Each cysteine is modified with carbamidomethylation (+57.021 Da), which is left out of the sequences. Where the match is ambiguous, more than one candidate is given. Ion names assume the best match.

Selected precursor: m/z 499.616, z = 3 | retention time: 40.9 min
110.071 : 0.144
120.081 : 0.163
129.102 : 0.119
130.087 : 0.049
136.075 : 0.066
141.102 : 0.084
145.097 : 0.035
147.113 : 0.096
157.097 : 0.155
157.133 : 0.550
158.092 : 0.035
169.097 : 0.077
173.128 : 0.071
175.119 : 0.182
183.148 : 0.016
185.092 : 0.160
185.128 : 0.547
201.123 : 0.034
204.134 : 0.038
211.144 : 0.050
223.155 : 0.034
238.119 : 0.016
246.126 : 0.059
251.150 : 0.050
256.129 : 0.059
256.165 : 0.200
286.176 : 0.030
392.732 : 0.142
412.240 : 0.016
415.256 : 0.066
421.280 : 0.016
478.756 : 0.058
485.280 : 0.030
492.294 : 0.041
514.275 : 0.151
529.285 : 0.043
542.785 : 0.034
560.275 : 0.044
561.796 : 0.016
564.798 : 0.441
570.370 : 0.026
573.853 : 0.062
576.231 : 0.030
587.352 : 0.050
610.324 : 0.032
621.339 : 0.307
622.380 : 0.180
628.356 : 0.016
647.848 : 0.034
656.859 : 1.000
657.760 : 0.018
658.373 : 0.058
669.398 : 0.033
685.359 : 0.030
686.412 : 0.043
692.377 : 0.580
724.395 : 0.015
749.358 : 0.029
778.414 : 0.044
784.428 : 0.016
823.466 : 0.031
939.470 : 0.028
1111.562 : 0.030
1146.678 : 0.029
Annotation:
y1 175.119
y4 529.285
y5 628.356
y6²⁺ 392.732
y8²⁺ 478.756
y9²⁺ 514.275
y10²⁺ 564.798
y11²⁺ 621.339
y12²⁺ 656.859
y13²⁺ 692.377
b2 185.128
b3 256.165
y1-NH3 158.092
y8-NH3 939.470
y10-NH3 1111.562
y12-H2O²⁺ 647.848
a2 157.133
int ALT 286.176
Candidate: LAALTAGDRVPWAR
Match probability: 99%
Mods: none | Share of listed intensity explained: 63% | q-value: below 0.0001 | Protein match: Carnitine O-palmitoyltransferase 1, liver isoform (CPT1A, P50416) | Protein positions: 380-393 | Taxon: Homo sapiens | Precursor neutral mass: 1495.826 Da

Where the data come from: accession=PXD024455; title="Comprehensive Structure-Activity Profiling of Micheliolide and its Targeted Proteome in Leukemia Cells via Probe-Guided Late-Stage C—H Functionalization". The sample was sourced from Homo sapiens. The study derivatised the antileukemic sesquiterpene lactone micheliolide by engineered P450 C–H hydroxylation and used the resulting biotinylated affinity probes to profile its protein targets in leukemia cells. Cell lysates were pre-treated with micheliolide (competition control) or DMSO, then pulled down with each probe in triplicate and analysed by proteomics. Recorded for this sample: strain: M9-ENL1; material: cell lysate; extract: neutravidin pull-down with biotinylated micheliolide probe. The peptides result from digestion with trypsin. MS2 spectra: HCD, acquired on Q Exactive Plus.